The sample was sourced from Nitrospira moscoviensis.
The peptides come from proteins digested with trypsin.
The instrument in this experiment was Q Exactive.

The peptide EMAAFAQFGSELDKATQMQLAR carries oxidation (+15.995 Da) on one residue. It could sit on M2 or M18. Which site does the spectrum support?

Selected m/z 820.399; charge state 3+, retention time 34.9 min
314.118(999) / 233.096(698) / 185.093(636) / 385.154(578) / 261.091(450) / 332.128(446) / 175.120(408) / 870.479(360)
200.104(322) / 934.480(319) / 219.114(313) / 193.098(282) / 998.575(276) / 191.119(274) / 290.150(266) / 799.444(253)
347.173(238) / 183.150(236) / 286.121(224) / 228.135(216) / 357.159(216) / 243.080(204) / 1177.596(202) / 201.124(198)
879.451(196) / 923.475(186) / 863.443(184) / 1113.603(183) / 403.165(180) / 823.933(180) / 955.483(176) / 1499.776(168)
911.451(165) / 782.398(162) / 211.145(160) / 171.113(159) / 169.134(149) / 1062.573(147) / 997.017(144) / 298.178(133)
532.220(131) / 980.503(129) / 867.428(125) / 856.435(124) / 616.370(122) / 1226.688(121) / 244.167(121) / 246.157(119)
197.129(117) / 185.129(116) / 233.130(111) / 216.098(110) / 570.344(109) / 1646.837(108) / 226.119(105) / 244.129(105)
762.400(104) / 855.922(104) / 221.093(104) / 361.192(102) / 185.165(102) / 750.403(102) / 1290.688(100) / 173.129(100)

b2 at 261.091, b3 at 332.128 and y8 at 934.480 can be matched with the modification on M18, but not with it on M2. The modified site is M18, giving EMAAFAQFGSELDKATQM(ox)QLAR.

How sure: 99%
Interpreted peaks: 175.120 y1, 246.157 y2, 762.400 y6, 863.443 y7, 934.480 y8, 1062.573 y9, 1177.596 y10, 1290.688 y11, 782.398 y14++, 855.922 y15++, 955.483 y17++, 261.091 b2, 332.128 b3, 403.165 b4, 799.444 y7-CH4SO, 870.479 y8-CH4SO, 998.575 y9-CH4SO, 1113.603 y10-CH4SO, 1226.688 y11-CH4SO, 1499.776 y14-CH4SO, 823.933 y15-CH4SO++, 911.451 y16-NH3++, 923.475 y17-CH4SO++, 243.080 b2-H2O, 314.118 b3-H2O, 385.154 b4-H2O, 532.220 b5-H2O, 233.096 a2, 185.129 LA internal, 191.119 AF-CO internal, 200.104 AQ internal, 219.114 AF internal, 244.129 DK internal, 290.150 AAF internal, 347.173 FAQ internal